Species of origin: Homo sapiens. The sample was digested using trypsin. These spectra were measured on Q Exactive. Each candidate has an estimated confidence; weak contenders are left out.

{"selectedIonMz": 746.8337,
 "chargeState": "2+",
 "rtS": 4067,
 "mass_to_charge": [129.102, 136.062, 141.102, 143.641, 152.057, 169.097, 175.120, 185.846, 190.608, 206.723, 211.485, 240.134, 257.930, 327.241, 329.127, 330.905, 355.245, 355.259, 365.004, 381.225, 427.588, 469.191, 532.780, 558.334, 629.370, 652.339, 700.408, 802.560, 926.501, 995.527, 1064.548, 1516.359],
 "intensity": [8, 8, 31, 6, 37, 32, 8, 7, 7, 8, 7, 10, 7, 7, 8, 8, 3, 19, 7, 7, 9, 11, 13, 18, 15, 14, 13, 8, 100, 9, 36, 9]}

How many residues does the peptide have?
14 residues long.

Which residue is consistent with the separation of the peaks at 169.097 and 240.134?
That is a gap of 71.037, so it matches alanine (A) (residue mass 71.037).

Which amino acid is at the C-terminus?
Arginine, R.

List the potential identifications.
APAC[+57.0215]S[+79.9663]PEAAAAQLR
Match confidence: 99%

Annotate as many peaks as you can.
y1 175.120, y5 558.334, y6 629.370, y7 700.408, y9 926.501, b2 169.097, b3 240.134, y10-H3PO4 995.527, b5-H3PO4 469.191, a2 141.102, int(PAC[+57.0215]) 329.127